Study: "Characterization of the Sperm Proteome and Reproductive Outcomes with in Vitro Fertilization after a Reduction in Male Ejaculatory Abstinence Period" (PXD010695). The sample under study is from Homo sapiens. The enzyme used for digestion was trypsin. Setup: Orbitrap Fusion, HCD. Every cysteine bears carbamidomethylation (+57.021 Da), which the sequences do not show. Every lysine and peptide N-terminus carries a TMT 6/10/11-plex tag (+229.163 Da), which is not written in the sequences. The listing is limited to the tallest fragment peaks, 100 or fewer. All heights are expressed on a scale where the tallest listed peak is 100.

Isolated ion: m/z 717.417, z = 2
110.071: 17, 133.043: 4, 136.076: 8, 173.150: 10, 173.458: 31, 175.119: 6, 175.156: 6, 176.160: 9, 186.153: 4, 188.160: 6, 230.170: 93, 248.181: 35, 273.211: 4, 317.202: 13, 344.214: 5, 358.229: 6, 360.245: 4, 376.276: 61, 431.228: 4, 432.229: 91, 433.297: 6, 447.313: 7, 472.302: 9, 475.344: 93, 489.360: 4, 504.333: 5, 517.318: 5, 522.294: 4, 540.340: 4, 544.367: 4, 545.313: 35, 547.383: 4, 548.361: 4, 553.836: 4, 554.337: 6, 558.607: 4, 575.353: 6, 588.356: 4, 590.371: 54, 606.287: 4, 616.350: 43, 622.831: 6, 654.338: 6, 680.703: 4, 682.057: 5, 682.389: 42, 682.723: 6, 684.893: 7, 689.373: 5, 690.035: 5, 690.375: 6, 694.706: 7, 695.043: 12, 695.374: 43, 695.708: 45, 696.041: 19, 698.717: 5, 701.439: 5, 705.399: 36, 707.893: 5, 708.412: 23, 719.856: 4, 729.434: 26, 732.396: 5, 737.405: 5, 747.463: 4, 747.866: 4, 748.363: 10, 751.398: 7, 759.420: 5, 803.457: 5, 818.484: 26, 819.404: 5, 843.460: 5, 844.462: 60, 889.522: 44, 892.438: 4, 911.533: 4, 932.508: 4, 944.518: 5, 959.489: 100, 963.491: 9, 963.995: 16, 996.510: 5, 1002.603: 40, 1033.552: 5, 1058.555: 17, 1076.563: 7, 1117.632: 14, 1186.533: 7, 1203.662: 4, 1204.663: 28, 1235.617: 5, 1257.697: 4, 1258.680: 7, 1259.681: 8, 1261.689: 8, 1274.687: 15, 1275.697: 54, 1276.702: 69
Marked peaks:
376.276: y1 +K
475.344: y2 +V
590.371: y3 +D
705.399: y4 +D
818.484: y5 +I
889.522: y6 +A
1002.603: y7 +I
1117.632: y8 +D
317.202: b1 +S
432.229: b2 +D
545.313: b3 +I
616.350: b4 +A
729.434: b5 +I
844.462: b6 +D
959.489: b7 +D
1058.555: b8 +V
517.318: a3
588.356: a4
701.439: a5
708.412: parent-H2O^2
230.170: cleaved tag
Match: SDIAIDDVK (high)
Mods: only the fixed ones; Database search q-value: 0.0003; Protein match: MAM domain-containing protein 2 (MAMDC2, Q7Z304); Residues: 650-658; Protein's organism: Homo sapiens; Residues the ladder does not order: none